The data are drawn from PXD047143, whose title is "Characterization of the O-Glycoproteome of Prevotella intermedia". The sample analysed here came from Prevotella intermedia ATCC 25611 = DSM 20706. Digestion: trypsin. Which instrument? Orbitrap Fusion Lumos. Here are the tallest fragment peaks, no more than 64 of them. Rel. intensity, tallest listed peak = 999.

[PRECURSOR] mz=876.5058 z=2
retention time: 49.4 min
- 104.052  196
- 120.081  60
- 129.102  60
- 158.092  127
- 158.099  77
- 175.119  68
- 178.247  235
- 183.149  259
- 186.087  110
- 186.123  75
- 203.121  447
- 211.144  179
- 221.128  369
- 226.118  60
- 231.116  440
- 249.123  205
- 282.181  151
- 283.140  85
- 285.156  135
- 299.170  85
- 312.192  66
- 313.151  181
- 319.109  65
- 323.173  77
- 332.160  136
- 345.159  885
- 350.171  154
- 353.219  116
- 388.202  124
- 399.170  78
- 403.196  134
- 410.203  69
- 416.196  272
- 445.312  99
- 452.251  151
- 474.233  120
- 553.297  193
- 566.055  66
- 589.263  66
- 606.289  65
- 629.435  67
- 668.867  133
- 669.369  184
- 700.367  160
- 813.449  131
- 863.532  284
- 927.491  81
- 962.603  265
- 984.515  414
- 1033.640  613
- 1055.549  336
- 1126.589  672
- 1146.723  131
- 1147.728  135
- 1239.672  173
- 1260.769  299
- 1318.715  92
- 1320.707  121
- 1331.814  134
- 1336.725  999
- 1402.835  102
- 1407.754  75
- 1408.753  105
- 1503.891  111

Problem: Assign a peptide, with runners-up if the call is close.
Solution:
1) TFTAANLAVSFALLGKK (firm)

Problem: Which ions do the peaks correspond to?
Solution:
mz,ion
120.081,imm(F)
129.102,y1-H2O
221.128,a2
231.116,b2-H2O
249.123,b2
299.170,internal ANL
332.160,b3-H2O
350.171,b3
403.196,b4-H2O
445.312,y4
474.233,b5-H2O
589.263,b6-NH3
606.289,b6
629.435,y6
863.532,y8
962.603,y9
1033.640,y10
1146.723,y11
1147.728,y11 isotope
1260.769,y12
1331.814,y13
1402.835,y14
1503.891,y15
Probable second peptide in the scan: MVNAPIAAGNLFTGTFK [z=2] - b3 345.159, b4 416.196, y4 452.251, y5 553.297, y6 700.367, y7 813.449, y8 927.491, y9 984.515, y10 1055.549, y11 1126.589, y12 1239.672, y13 1336.725